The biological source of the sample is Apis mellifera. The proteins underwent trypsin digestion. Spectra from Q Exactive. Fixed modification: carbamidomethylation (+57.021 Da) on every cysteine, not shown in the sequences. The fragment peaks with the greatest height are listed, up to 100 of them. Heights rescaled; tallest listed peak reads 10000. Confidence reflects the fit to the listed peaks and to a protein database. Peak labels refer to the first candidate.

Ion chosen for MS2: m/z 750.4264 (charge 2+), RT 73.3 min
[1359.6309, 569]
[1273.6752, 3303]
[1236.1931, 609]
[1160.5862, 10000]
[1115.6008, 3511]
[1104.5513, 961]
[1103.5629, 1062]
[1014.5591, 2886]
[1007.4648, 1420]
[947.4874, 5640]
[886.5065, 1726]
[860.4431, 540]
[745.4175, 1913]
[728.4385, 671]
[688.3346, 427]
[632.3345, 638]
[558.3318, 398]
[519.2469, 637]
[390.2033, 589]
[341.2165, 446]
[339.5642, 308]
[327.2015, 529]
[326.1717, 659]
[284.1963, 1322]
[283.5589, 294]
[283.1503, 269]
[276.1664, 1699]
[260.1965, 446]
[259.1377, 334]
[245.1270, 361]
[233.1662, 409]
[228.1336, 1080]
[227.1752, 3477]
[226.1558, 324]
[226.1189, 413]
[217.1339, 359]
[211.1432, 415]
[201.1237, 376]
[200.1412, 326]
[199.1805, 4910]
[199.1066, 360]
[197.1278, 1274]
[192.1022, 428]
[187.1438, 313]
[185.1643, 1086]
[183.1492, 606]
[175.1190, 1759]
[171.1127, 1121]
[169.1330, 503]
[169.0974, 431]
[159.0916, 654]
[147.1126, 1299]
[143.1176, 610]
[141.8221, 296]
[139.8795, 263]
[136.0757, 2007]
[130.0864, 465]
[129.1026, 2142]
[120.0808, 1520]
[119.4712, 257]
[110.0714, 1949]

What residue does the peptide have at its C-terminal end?
R = arginine.

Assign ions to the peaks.
143.12 is int IG-CO; 171.11 is int IG; 175.12 is y1; 199.18 is a2; 227.18 is b2; 228.13 is int IGG; 259.14 is y2-NH3; 276.17 is y2; 284.20 is int LIG; 327.20 is int IGGV; 341.22 is int LIGG; 390.20 is y3; 519.25 is y4; 632.33 is y5; 745.42 is y6; 860.44 is y7; 947.49 is y8; 1103.56 is y10; 1160.59 is y11; 1273.68 is y12

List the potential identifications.
ILIGGVSDLLENTR
Confidence: near certain, 99%

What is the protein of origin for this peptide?
Major royal jelly protein 7 (Mrjp7, A0A7M6W5F9), residues 402 to 415.

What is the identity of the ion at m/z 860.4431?
m/z 860.4431 corresponds to y7, i.e. the last 7 residues (DLLENTR), charge 1+.

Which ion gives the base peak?
m/z: 1160.5862 | Ion: y11 | Description: the last 11 residues (GGVSDLLENTR), charge 1+